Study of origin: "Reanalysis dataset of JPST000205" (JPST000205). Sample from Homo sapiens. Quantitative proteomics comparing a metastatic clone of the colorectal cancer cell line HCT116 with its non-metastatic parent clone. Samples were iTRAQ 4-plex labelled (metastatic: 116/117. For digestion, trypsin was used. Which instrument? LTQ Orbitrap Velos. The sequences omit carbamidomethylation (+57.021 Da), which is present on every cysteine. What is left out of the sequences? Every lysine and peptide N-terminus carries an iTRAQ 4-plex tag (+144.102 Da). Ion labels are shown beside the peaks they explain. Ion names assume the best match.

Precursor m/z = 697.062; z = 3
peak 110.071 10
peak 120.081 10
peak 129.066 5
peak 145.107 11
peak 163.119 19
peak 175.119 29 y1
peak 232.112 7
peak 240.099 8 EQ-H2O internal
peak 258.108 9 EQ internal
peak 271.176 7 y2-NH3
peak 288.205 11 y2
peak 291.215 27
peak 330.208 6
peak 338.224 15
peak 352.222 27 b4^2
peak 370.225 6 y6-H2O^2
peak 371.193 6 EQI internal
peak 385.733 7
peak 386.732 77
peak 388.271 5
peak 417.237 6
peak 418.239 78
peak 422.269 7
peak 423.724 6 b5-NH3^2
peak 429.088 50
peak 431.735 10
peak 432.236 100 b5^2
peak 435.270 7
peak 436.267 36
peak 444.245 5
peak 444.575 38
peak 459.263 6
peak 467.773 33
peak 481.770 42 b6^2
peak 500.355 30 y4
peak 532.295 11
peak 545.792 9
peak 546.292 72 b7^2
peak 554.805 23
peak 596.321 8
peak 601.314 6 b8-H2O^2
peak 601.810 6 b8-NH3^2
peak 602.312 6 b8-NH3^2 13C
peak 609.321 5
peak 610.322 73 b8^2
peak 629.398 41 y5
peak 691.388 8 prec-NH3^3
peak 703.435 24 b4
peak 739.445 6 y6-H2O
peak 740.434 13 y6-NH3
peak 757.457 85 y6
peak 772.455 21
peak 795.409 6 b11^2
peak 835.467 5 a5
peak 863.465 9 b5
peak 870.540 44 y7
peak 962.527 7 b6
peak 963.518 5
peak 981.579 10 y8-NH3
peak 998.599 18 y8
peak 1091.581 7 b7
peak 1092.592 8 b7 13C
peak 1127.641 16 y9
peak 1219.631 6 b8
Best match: KGTQCVEQIQELVLR
Certainty: 0.99
Close rivals: none
Modified residues: only the fixed ones | Chemical formula: C84[13C]6H157N25[15N]2O27S | Intensity explained: 58% | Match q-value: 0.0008 | From protein: BRCA2 and CDKN1A-interacting protein (BCCIP, Q9P287) | Location: 137-151 | Species: Homo sapiens